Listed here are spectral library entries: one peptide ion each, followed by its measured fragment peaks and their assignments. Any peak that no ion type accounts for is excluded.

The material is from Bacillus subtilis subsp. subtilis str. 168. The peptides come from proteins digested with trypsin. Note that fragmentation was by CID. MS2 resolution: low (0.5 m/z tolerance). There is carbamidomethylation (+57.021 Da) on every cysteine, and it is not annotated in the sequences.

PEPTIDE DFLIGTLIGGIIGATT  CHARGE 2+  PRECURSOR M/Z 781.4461
<pre>
235.13, 126 a2
331.24, 165 y4-H2O
376.15, 282 b3
489.18, 238 b4
632.60, 224 y7
647.41, 126 b6
689.45, 540 y8
690.55, 128 y8 iso1
742.38, 475 b7-H2O
760.65, 397 b7
761.58, 177 b7 iso1
802.63, 234 y9
855.60, 196 b8-H2O
873.63, 700 b8
874.67, 298 b8 iso1
915.79, 204 y10
930.68, 128 b9
987.59, 150 b10
1073.80, 999 y12
1074.78, 519 y12 iso1
1186.87, 156 y13
1213.71, 278 b12
1214.86, 153 b12 iso1
1270.89, 139 b13
1342.07, 135 b14
1342.98, 119 b14 iso1
</pre>
Certainty: secure, 99%

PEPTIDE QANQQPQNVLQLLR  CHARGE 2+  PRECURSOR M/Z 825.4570
<pre>
288.16, 40 y2
401.29, 75 y3
529.35, 166 y4
530.32, 43 y4 iso1
540.88, 41 y9++
552.28, 73 b5-H2O
553.25, 154 b5-NH3
570.29, 60 b5
642.54, 140 y5
643.53, 39 y5 iso1
669.20, 50 y11++
726.07, 92 y12++
741.55, 55 y6
816.67, 999 prec-H2O++
855.62, 58 y7
856.69, 40 y7 iso1
1063.68, 39 y9-NH3
1080.74, 932 y9
1081.73, 434 y9 iso1
1208.84, 84 y10
1209.87, 49 y10 iso1
1475.96, 63 b13
</pre>
Certainty: secure, 99%